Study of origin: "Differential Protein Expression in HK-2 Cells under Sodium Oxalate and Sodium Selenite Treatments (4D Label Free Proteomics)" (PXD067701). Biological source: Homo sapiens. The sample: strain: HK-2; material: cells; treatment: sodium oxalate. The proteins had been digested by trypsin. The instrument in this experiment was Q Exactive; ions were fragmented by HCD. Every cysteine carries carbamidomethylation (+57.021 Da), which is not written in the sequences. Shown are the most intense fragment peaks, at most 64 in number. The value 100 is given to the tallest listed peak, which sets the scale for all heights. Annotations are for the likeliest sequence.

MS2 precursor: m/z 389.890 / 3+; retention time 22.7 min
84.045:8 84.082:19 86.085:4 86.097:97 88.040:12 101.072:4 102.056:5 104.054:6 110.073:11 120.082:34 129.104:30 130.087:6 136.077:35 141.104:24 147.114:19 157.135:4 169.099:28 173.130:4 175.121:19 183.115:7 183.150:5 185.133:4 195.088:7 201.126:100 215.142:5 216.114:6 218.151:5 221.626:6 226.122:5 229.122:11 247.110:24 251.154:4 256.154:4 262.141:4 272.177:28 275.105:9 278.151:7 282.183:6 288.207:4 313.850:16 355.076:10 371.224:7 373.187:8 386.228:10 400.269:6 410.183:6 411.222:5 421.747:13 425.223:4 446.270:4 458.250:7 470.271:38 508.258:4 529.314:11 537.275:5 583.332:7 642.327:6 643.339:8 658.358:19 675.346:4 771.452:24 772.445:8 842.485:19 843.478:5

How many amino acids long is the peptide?
Residue count: 10.

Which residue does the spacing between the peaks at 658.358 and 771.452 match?
That is a gap of 113.094, so it matches leucine or isoleucine (L/I) (residue mass 113.084).

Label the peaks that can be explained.
175.12 = y_1; 272.18 = y_2; 400.27 = y_3; 529.31 = y_4; 658.36 = y_5; 771.45 = y_6; 386.23 = y_6^2; 842.49 = y_7; 421.75 = y_7^2; 470.27 = y_8^2; 313.85 = y_8^3; 229.12 = b_2; 256.15 = y_4-H2O^2; 88.04 = a_1; 201.13 = a_2; 141.10 = int PA-CO; 157.14 = int AL-CO; 169.10 = int PA; 185.13 = int AL; 282.18 = int LPA; 84.05 = imm E-H2O; 84.08 = imm K-NH3; 86.10 = imm L/I; 102.06 = imm E

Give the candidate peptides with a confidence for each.
DLPALEEKPR (99%)